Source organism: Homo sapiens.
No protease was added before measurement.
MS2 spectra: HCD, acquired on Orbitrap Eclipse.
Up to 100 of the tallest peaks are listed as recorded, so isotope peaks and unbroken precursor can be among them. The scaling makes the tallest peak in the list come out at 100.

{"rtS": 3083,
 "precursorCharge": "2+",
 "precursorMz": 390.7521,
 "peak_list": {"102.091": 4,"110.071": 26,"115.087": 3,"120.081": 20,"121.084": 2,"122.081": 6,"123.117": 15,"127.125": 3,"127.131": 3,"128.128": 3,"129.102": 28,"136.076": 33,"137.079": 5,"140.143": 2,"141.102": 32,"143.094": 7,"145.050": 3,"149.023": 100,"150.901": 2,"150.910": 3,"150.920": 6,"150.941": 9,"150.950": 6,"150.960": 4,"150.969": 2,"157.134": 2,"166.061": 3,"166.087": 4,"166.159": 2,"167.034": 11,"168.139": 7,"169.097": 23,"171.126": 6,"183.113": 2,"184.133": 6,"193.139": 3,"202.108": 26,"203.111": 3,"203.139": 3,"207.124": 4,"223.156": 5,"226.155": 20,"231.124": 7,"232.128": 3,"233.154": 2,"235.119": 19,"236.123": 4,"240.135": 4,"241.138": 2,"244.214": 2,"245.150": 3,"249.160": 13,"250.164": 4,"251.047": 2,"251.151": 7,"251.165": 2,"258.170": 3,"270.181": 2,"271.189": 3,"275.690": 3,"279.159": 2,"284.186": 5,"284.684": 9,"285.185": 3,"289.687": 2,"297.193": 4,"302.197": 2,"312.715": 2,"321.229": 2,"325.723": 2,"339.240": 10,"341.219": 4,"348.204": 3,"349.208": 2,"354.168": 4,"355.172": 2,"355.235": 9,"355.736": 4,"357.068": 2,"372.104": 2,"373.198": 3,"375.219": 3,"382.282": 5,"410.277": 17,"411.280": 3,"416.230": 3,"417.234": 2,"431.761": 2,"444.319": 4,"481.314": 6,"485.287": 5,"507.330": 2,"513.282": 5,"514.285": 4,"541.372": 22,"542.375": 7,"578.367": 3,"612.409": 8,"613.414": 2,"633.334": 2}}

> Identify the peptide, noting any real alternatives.
* APAPKLAL (0.98)

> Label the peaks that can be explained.
203.139,y2+
444.319,y4+
541.372,y5+
271.189,y5++
612.409,y6+
355.235,y7++
169.097,b2+
240.135,b3+
578.367,b6+
289.687,b6++
141.102,a2+
355.736,y7++ 13C
542.375,y5+ 13C
613.414,y6+ 13C

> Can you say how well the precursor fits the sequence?
Since the calculated m/z is 390.7525, the error works out to -1.1 ppm.

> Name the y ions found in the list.
y2, y4, y5, y6 and y7.

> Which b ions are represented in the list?
b2, b3 and b6.

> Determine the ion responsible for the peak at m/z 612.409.
m/z 612.409 is y6+: the last 6 residues (APKLAL), charge 1+.